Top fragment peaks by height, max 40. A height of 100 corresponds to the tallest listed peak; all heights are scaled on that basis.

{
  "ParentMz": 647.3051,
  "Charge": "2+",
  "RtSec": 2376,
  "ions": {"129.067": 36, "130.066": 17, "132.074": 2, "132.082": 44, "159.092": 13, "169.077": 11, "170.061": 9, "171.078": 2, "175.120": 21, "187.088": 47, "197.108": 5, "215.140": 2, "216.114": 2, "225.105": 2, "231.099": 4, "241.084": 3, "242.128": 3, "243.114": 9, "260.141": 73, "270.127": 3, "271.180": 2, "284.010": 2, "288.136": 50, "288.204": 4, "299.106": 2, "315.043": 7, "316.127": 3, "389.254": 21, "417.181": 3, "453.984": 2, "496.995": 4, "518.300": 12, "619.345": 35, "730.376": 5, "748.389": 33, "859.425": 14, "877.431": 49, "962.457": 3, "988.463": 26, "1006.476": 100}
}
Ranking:
1. TWEEQ[+0.9840]TETLR: confident, 99%
Modifications: deamidation on Q5 | Formula: C55H84N14O22 | Theoretical neutral mass: 1292.5885 Da | Protein match: UL16-binding protein 1 (ULBP1, Q9BZM6) | Residues: 86-95 | Precursor neutral mass: 1292.596 Da | Order not shown by the fragments: T1-W2
Matched peaks: y1 +R = 175.12; y2 +L = 288.20; y3 +T = 389.25; y4 +E = 518.30; y5 +T = 619.35; y6 +Q[+0.9840] = 748.39; y7 +E = 877.43; y8 +E = 1006.48; b2 +TW = 288.14; b3 +E = 417.18; y2-17 = 271.18; y6-18 = 730.38; y7-18 = 859.43; y8-18 = 988.46; b2-18 = 270.13; a2 = 260.14; int TL = 215.14; int Q[+0.9840]T = 231.10; imm. W = 159.09

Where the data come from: Taxonomy: Homo sapiens. Proteolytic enzyme: trypsin. Fragmented using HCD.